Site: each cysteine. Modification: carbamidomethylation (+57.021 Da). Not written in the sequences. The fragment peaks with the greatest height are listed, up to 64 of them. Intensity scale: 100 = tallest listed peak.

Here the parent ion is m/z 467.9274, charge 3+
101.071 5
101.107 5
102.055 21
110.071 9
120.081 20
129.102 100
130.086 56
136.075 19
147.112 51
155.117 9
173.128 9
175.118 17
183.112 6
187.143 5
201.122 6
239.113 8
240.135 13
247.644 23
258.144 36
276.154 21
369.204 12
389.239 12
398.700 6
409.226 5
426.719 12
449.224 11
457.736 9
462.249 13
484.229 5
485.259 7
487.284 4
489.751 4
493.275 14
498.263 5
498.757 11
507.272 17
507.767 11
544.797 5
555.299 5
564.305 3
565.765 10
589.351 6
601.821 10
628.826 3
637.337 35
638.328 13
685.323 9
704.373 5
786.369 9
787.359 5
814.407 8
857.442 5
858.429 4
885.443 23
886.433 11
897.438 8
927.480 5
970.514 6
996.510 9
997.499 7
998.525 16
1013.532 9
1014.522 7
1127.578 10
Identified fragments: a_1 (101.11); Imm-E (102.06); y_1-H2O (129.10); y_1-NH3 (130.09); y_1 (147.11); internal-TV-CO (173.13); b_2-NH3 (183.11); internal-TV (201.12); y_2-H2O (258.14); y_2 (276.15); y_3 (389.24); b_7-NH3^2 (398.70); b_8-NH3^2 (449.22); b_8^2 (457.74); precursor-NH3^3 (462.25); y_8^2 (487.28); b_9-H2O^2 (498.26); b_9-NH3^2 (498.76); b_9^2 (507.27); y_9^2 (544.80); b_10-NH3^2 (555.30); y_5 (589.35); y_10^2 (601.82); y_11-NH3^2 (628.83); y_11^2 (637.34); y_6 (704.37); b_8-NH3 (897.44); b_9-NH3 (996.51); b_9 (1013.53)
Best match: KANDRLDTVIEK [very strong, 99%]
Modifications: none; Elemental formula: C59H104N18O21; Calculated monoisotopic mass: 1400.7623 Da; Intensity explained: 59%; Cleavages seen: 10 of 11; Observed mass: 1400.760 Da; Residues whose order the peaks leave open: R5-L6

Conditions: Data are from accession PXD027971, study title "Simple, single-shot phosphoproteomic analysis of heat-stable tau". The study covers Macaca mulatta and Rattus norvegicus. Protease used: trypsin. MS instrument: Q Exactive.